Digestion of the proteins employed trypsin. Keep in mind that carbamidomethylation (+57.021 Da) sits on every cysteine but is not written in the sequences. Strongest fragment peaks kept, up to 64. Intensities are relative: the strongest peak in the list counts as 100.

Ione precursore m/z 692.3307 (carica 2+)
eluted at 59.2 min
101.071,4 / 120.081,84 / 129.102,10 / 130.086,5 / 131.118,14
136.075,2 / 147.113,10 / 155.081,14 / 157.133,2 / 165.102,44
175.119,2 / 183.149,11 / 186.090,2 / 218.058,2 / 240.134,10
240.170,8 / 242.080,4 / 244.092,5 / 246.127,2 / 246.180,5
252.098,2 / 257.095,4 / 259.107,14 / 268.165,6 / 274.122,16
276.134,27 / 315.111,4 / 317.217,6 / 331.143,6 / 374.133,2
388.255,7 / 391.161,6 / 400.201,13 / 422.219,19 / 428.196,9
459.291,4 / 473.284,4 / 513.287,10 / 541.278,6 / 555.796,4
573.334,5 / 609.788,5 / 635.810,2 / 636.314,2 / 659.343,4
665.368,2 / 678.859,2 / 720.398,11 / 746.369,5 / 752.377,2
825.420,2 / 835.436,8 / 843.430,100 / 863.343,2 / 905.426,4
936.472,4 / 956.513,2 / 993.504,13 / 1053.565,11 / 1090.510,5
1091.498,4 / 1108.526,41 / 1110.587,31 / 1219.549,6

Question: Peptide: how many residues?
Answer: Residues: 13.

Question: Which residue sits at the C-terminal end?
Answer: The residue is lysine (K).

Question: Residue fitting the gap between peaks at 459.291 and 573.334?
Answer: The observed gap, 114.043, agrees with the residue mass of asparagine (N), 114.043.

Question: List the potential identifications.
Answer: FQDGTDFNAAAVK - very strong

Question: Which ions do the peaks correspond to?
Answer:
  120.08 F immonium
  1108.53 y11
  276.13 b2
  259.11 b2-NH3
  993.50 y10
  720.40 y7
  147.11 y1
  129.10 y1-H2O
  835.44 y8
  388.26 y4
  1219.55 b12-H2O
  391.16 b3
  317.22 y3
  573.33 y6
  244.09 int(QD)
  1090.51 y11-H2O
  130.09 y1-NH3
  246.18 y2
  609.79 y12-H2O(2+)
  101.07 Q immonium
  1091.50 y11-NH3
  936.47 y9
  459.29 y5
  374.13 b3-NH3

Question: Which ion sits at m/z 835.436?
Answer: m/z 835.436 is assigned as y8, that is, the last 8 residues (DFNAAAVK), charge 1+.

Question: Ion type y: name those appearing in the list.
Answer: y1, y2, y3, y4, y5, y6, y7, y8, y9, y10 and y11.

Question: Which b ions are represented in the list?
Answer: b2 and b3.